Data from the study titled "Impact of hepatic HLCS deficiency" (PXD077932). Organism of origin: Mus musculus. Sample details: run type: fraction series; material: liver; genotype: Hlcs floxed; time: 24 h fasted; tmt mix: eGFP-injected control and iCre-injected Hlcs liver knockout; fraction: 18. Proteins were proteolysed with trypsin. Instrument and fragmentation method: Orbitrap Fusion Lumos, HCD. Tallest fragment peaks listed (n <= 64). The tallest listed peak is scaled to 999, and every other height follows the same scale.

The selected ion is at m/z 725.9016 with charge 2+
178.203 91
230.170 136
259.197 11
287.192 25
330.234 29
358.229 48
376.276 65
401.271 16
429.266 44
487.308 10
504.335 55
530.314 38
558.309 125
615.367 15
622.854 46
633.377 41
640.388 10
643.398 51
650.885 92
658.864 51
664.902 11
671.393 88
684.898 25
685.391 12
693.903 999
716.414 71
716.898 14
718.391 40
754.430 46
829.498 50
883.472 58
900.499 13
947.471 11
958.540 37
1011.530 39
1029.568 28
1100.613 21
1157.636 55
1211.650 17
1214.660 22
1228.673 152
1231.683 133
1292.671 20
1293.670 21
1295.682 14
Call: (+229.16)-GAAELM(+15.99)Q(+0.98)QK(+229.16)
Est. probability: 0.99
Modified residues: a TMT 6/10/11-plex tag on the N-terminus, oxidation on M6, deamidation on Q7 and a TMT 6/10/11-plex tag on K9
Molecular formula: C56[13C]8H109N13[15N]2O20S
Error: -1.1 ppm
Share of listed intensity explained: 72%
Cleavages seen: 8 of 8
Source protein: Betaine--homocysteine S-methyltransferase 1 (Bhmt, O35490)
Taxon: Mus musculus
Labelled peaks:
376.276,y1
504.335,y2
633.377,y3
287.192,b1
358.229,b2
429.266,b3
558.309,b4
671.393,b5
947.471,b7
487.308,y2-NH3
615.367,y3-H2O
716.414,y4-CH4SO
829.498,y5-CH4SO
958.540,y6-CH4SO
1100.613,y8-CH4SO
754.430,b6-CH4SO
883.472,b7-CH4SO
1011.530,b8-CH4SO
259.197,a1
330.234,a2
401.271,a3
530.314,a4
643.398,a5
693.903,p-CH4SO++
716.898,p-H2O++
230.170,whole tag